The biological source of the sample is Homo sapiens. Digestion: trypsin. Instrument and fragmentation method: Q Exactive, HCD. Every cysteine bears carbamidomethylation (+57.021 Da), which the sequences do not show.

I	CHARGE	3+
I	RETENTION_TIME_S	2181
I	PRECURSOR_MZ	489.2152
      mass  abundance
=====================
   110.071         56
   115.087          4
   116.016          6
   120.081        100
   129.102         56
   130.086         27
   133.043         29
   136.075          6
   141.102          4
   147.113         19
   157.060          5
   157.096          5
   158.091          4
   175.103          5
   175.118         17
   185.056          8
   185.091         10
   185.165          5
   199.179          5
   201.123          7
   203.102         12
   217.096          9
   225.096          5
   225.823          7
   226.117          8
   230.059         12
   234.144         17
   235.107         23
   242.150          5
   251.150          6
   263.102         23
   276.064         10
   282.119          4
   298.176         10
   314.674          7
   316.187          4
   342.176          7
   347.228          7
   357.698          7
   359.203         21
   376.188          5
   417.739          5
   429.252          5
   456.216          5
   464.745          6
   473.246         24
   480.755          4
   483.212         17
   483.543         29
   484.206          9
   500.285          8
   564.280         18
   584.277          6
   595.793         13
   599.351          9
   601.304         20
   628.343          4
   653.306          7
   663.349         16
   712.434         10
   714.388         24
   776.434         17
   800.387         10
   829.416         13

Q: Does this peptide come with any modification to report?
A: No modification to report.

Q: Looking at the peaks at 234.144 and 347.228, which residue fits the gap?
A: Gap 113.084: leucine or isoleucine (L/I), residue mass 113.084.

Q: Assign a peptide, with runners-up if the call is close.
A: CDFDKGDGSHLSK
Confidence in the match: very strong, 99%
Close rivals: n/a

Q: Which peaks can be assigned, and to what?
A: 110.071 -> immonium H; 120.081 -> immonium F; 129.102 -> y1-H2O; 130.086 -> y1-NH3; 133.043 -> a1; 147.113 -> y1; 201.123 -> int. LS; 225.096 -> int. SH; 234.144 -> y2; 235.107 -> int. DF-CO; 251.150 -> int. HL; 263.102 -> int. DF; 276.064 -> b2; 282.119 -> int. GSH; 314.674 -> y6^2+; 347.228 -> y3; 464.745 -> y9^2+; 483.212 -> precursor-H2O^3+; 483.543 -> precursor-NH3^3+; 595.793 -> y11^2+; 628.343 -> y6; 653.306 -> y12^2+; 800.387 -> y8